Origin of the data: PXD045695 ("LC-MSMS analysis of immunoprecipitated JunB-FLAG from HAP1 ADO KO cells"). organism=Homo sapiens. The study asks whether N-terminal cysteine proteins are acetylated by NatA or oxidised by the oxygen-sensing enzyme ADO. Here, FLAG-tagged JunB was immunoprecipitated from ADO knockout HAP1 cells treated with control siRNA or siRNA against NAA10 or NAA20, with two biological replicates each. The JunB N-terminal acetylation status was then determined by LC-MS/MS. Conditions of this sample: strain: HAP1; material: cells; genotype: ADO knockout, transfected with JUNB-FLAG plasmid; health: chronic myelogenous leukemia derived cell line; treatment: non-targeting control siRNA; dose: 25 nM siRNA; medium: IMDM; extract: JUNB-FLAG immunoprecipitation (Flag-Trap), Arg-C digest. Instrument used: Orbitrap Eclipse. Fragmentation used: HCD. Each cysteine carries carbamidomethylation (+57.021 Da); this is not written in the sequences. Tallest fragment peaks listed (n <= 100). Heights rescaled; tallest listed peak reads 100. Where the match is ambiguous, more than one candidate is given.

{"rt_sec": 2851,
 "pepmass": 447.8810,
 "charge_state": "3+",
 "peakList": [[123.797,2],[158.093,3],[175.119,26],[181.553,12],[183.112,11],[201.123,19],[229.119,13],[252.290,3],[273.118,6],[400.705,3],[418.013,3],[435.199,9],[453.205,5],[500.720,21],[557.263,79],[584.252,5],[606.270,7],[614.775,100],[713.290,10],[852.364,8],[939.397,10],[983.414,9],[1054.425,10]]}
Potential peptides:
1. LDLMREMYDR | very strong
Precursor error: -0.4 ppm
Cleavages seen: 8 of 9
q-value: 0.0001
Neutral mass: 1340.621 Da
Fragment ions: 158.093 (y1-NH3); 175.119 (y1); 201.123 (a2); 229.119 (b2); 273.118 (y2-NH3); 435.199 (y6++); 453.205 (y3); 500.720 (y7++); 557.263 (y8++); 584.252 (y4); 614.775 (y9++); 713.290 (y5); 852.364 (y6-NH3); 983.414 (y7-NH3)